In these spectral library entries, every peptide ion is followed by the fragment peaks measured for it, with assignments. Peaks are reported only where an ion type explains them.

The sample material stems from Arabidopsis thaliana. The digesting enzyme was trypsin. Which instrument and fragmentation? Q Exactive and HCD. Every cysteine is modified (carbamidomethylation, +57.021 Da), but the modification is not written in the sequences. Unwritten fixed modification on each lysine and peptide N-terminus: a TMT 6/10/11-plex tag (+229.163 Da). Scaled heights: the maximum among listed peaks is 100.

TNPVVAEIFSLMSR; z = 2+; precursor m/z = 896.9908
- [120.080 13] (Imm-F)
- [158.092 7] (y1-NH3)
- [175.118 32] (y1)
- [230.169 100] (cleaved tag)
- [245.123 11] (y2-NH3)
- [262.151 7] (y2)
- [303.222 22] (a1)
- [331.217 41] (b1)
- [348.191 6] (internal IFS)
- [376.165 7] (y3-NH3)
- [417.264 25] (a2)
- [445.259 59] (b2)
- [496.270 6] (internal PVVAE)
- [542.307 13] (b3)
- [593.301 7] (y5)
- [613.385 12] (a4)
- [641.378 26] (b4)
- [740.455 18] (b5)
- [811.482 10] (b6)
- [853.454 10] (y7)
- [940.524 19] (b7)
Match probability: 99%

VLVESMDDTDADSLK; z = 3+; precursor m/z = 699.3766
- [159.079 7] (internal DA-CO)
- [187.074 8] (internal DA)
- [191.088 6] (internal SM-CO)
- [199.074 14] (internal ES-H2O)
- [217.085 12] (internal ES)
- [219.084 9] (internal SM)
- [230.174 58] (cleaved tag)
- [231.066 8] (internal DD)
- [247.078 6] (internal MD)
- [301.249 9] (a1)
- [314.104 14] (internal DDT-H2O)
- [329.244 24] (b1)
- [332.113 6] (internal DDT)
- [376.281 100] (y1)
- [442.329 34] (b2)
- [489.369 32] (y2)
- [541.399 35] (b3)
- [576.401 49] (y3)
- [670.438 70] (b4)
- [691.431 39] (y4)
- [739.464 24] (b5-H2O)
- [757.477 54] (b5)
- [762.461 17] (y5)
- [870.515 7] (b6-H2O)
- [877.497 13] (y6)
- [888.514 6] (b6)
- [1003.548 19] (b7)
- [1118.583 14] (b8)
Match probability: 99%

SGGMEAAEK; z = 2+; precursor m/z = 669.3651
- [230.171 100] (cleaved tag)
- [317.204 15] (b1)
- [376.277 34] (y1)
- [431.246 10] (b3)
- [505.320 9] (y2)
- [534.292 5] (a4)
- [562.284 7] (b4)
- [576.359 11] (y3)
- [647.396 14] (y4)
- [691.327 19] (b5)
- [762.367 12] (b6)
- [776.438 6] (y5)
- [833.396 5] (b7)
- [962.452 6] (b8)
Match probability: 99%

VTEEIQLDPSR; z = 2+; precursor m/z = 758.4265
- [158.096 3] (y1-NH3)
- [175.122 31] (y1)
- [185.095 3] (internal PS)
- [230.174 57] (cleaved tag)
- [301.251 8] (a1)
- [329.245 12] (b1)
- [341.200 9] (y3-H2O)
- [342.185 10] (y3-NH3)
- [359.211 100] (y3)
- [360.151 2] (internal TEE)
- [430.293 4] (b2)
- [559.342 7] (b3)
- [688.383 21] (b4)
- [689.396 3] (b4 iso1)
- [749.425 6] (precursor-H2O 2+)
- [801.463 12] (b5)
- [828.482 5] (y7)
- [901.527 3] (a6)
- [929.522 12] (b6)
- [1086.575 4] (y9)
- [1157.649 23] (b8)
- [1187.606 6] (y10)
Match probability: 99%